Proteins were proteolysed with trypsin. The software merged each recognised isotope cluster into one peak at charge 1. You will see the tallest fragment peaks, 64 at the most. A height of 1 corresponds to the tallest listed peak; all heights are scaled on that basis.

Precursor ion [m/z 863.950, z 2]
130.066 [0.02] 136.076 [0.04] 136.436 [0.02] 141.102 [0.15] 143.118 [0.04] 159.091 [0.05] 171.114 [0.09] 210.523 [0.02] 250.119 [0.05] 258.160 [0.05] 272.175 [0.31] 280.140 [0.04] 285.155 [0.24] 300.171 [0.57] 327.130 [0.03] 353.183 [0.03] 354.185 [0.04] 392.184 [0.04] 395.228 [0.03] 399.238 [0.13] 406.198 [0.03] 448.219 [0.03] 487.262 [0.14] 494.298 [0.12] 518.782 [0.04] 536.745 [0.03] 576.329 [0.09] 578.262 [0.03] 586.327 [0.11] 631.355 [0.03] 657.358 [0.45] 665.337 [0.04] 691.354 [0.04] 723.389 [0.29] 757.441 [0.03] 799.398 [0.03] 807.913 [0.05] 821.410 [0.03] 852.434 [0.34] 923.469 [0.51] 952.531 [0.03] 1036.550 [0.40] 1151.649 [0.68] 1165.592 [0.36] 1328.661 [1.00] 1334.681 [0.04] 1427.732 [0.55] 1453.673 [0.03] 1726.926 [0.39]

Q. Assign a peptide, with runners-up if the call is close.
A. IWVYELAEHVSQPR (99%)

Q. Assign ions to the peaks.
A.
y2: 272.175
y4: 487.262
y5: 586.327
y6: 723.389
y7: 852.434
y8: 923.469
y9: 1036.550
y9++: 518.782
y10: 1165.592
y11: 1328.661
y12: 1427.732
b2: 300.171
b3: 399.238
b5: 691.354
internal VYE: 392.184
internal YEL: 406.198
internal WVYE: 578.262
immonium Y: 136.076
immonium W: 159.091